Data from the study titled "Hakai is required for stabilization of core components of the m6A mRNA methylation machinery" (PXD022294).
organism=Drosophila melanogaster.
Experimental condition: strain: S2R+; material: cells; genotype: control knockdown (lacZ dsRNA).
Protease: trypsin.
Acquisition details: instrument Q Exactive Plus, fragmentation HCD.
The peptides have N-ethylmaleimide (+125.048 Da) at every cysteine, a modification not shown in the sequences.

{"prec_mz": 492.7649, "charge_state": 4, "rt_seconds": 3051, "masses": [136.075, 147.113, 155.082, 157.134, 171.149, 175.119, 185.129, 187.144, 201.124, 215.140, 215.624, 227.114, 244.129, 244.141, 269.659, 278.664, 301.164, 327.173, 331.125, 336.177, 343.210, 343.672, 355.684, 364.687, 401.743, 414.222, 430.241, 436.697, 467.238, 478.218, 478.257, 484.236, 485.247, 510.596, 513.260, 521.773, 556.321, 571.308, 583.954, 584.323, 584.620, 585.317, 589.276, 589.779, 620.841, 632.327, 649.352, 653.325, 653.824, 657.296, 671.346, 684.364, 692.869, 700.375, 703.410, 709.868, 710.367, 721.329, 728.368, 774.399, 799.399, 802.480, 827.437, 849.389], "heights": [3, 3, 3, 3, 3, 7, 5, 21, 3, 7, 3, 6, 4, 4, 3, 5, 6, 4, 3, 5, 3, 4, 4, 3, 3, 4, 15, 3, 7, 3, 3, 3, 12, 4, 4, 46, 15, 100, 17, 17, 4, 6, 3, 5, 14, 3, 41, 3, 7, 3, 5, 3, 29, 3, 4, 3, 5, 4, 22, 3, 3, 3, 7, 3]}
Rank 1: SRPGSVSGVVSRPGSQPASR
Posterior probability: 0.99
Modified residues: none; Molecular formula: C80H138N30O28; Mass error: +0.4 ppm; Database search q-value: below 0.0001; Protein: Dynamin associated protein 160, isoform D (Dap160, M9ND00); Location: 283-302; Taxon: Drosophila melanogaster; Observed mass: 1967.030 Da
Fragment matches: 155.082 [internal PG]; 175.119 [y1]; 215.624 [y4^2+]; 227.114 [b2-NH3]; 244.129 [internal GSV]; 244.141 [b2]; 327.173 [b7-H2O^2+]; 336.177 [b7^2+]; 343.210 [internal VSR]; 355.684 [b8-H2O^2+]; 364.687 [b8^2+]; 414.222 [b9^2+]; 430.241 [y4]; 467.238 [b5-H2O]; 478.257 [y9^2+]; 485.247 [b5]; 513.260 [y10-NH3^2+]; 521.773 [y10^2+]; 571.308 [y11^2+]; 620.841 [y12^2+]; 649.352 [y13^2+]; 671.346 [b7]; 692.869 [y14^2+]; 700.375 [a8]; 728.368 [b8]; 799.399 [y8]; 827.437 [b9]